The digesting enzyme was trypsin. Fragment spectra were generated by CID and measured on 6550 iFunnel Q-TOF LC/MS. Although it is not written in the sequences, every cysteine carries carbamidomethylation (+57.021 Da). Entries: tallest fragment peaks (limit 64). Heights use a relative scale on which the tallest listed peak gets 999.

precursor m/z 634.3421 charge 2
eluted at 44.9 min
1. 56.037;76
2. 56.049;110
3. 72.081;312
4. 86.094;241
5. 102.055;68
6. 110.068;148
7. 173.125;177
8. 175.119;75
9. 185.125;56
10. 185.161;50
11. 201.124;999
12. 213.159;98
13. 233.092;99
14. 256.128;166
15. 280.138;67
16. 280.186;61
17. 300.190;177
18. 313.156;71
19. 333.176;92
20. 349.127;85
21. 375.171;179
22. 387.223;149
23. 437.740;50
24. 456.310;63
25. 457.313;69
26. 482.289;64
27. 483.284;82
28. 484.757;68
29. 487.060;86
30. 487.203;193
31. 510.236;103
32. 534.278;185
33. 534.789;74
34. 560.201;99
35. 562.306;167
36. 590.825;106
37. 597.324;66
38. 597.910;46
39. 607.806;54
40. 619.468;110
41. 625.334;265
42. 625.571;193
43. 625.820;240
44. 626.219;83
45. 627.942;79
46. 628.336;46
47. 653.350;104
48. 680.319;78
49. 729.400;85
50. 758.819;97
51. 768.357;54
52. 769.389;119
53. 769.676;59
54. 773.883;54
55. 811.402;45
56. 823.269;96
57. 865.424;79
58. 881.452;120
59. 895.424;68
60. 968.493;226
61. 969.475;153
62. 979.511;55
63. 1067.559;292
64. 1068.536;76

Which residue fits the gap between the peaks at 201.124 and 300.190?
The gap equals 99.066 and corresponds to valine (V), which has a residue mass of 99.068.

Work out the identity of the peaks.
72.081 → immonium V
86.094 → immonium L/I
175.119 → y1
201.124 → b2
213.159 → LV internal
300.190 → b3
387.223 → b4
482.289 → b5-H2O
484.757 → y8++
534.278 → y9++
590.825 → y10++
597.324 → b6-H2O
625.334 → p-H2O++
625.820 → p-NH3++
653.350 → y5
881.452 → y7
968.493 → y8
979.511 → b9
1067.559 → y9

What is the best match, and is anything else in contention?
SLVSLDLNHNR
Estimated confidence: almost certain, 99%

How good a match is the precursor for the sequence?
Calculated m/z: 634.3413; error: +1.3 ppm.